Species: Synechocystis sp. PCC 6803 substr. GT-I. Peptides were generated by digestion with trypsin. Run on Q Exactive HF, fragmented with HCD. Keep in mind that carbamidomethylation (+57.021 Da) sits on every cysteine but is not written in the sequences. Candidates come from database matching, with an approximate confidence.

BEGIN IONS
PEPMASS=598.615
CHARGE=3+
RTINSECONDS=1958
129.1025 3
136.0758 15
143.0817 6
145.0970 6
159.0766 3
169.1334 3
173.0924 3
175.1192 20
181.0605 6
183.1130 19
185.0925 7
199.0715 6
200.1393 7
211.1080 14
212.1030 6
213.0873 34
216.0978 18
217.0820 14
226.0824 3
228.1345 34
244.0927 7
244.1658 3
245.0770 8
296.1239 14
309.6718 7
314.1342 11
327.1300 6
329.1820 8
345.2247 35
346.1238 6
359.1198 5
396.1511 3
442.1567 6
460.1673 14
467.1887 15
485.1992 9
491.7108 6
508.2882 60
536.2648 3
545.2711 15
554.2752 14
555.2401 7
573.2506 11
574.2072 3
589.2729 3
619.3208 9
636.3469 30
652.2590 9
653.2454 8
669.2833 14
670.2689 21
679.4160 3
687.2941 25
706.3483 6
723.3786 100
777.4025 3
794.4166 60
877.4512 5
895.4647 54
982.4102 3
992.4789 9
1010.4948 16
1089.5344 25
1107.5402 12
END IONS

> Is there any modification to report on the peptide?
Yes, it is modified: deamidation on N8.

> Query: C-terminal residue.
R, that is, arginine.

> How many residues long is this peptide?
It contains 16 residues.

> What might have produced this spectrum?
LNTDENPN(+0.98)TASQYGIR
Certainty: 0.99

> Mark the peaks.
y1 +R = 175.1192 | y3 +GI = 345.2247 | y4 +Y = 508.2882 | y5 +Q = 636.3469 | y6 +S = 723.3786 | y7 +A = 794.4166 | y8 +T = 895.4647 | y9 +N(+0.98) = 1010.4948 | y10 +P = 1107.5402 | y10(2+) = 554.2752 | b2 +LN = 228.1345 | b3 +T = 329.1820 | b5 +DE = 573.2506 | b6 +N = 687.2941 | y5-NH3 = 619.3208 | y6-NH3 = 706.3483 | y8-H2O = 877.4512 | y9-H2O = 992.4789 | y10-H2O = 1089.5344 | y10-H2O(2+) = 545.2711 | b2-NH3 = 211.1080 | b5-H2O = 555.2401 | b6-H2O = 669.2833 | b6-NH3 = 670.2689 | b9-H2O = 982.4102 | a2 = 200.1393 | int TA-CO = 145.0970 | int AS = 159.0766 | int TA = 173.0924 | int PN(+0.98)-CO = 185.0925 | int TD-H2O = 199.0715 | int NP = 212.1030 | int PN(+0.98) = 213.0873 | int NT = 216.0978 | int TD = 217.0820 | int EN-H2O = 226.0824 | int EN = 244.0927 | int DE = 245.0770 | int PN(+0.98)T-H2O = 296.1239 | int PN(+0.98)T = 314.1342 | int NPN(+0.98) = 327.1300 | int TDE = 346.1238 | int DEN = 359.1198 | int NTDE = 460.1673 | Imm-Y = 136.0758

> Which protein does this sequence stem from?
Thioredoxin (trxA, P52231), residues 58 to 73.

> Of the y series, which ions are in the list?
y1, y3, y4, y5, y6, y7, y8, y9 and y10.

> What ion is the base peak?
The signal at m/z 723.3786 corresponds to y6, namely the last 6 residues (SQYGIR), charge 1+.